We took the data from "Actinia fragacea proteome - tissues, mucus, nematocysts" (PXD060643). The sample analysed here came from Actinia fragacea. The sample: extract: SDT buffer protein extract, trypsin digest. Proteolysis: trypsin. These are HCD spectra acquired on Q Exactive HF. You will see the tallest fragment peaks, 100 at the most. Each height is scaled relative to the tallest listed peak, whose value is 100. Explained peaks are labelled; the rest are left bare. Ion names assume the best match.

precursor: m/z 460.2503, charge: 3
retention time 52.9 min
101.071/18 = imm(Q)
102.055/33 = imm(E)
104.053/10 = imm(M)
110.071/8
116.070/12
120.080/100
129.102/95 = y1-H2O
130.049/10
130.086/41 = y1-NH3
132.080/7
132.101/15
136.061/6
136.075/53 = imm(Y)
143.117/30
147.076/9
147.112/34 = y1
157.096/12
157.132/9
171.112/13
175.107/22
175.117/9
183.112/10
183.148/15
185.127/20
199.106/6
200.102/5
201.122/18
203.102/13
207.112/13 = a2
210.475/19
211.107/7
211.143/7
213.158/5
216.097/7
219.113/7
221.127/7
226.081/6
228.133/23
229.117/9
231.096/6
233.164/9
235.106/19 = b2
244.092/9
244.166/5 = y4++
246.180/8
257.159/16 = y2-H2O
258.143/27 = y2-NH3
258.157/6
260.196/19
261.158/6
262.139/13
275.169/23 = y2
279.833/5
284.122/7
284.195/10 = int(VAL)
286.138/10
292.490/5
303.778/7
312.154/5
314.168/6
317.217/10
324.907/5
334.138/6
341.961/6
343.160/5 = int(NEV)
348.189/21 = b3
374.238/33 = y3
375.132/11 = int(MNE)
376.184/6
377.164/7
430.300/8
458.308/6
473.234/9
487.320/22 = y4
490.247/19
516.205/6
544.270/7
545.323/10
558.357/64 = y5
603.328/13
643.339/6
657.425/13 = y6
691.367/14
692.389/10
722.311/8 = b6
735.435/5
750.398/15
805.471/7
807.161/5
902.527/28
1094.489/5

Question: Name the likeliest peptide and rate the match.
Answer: YALMNEVALVQK - 0.99

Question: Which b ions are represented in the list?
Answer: b2, b3 and b6.